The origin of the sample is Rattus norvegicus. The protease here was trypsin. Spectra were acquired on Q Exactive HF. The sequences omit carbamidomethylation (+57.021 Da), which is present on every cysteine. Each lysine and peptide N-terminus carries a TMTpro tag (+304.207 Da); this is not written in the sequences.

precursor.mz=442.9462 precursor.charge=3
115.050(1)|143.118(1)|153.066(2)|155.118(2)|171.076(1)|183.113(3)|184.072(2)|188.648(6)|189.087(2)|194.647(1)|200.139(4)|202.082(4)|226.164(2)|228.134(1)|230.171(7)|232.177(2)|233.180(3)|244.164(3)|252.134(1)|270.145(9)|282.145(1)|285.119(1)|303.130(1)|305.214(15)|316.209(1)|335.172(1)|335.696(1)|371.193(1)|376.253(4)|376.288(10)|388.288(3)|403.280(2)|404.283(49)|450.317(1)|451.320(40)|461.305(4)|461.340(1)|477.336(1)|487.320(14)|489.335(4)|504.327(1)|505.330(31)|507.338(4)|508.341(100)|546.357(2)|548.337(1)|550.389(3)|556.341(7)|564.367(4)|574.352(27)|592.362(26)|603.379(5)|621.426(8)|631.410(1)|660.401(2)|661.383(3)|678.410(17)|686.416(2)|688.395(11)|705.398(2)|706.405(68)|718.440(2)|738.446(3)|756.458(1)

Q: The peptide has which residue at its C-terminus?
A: Residue: lysine (K).

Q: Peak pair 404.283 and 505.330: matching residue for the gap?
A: Peak-to-peak difference 101.047; matches threonine (T), residue mass 101.048.

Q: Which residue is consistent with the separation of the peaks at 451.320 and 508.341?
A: They sit 57.021 apart, and that matches glycine (G) (residue mass 57.021).

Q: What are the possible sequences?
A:
- VTSNLGK, probability 99%

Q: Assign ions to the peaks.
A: 171.076: internal-TS-H2O | 184.072: internal-SN-H2O | 189.087: internal-TS | 200.139: internal-NL-CO | 202.082: internal-SN | 226.164: y(1)^2 | 228.134: internal-NL | 285.119: internal-TSN-H2O | 303.130: internal-TSN | 305.214: cleaved tag | 376.288: a(1) | 404.283: b(1) | 451.320: y(1) | 477.336: a(2) | 487.320: b(2)-H2O | 505.330: b(2) | 508.341: y(2) | 564.367: a(3) | 574.352: b(3)-H2O | 592.362: b(3) | 621.426: y(3) | 678.410: a(4) | 688.395: b(4)-H2O | 706.405: b(4) | 718.440: y(4)-NH3

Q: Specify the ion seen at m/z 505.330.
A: mz=505.330; ion=b(2); description=the first 2 residues (VT), charge 1+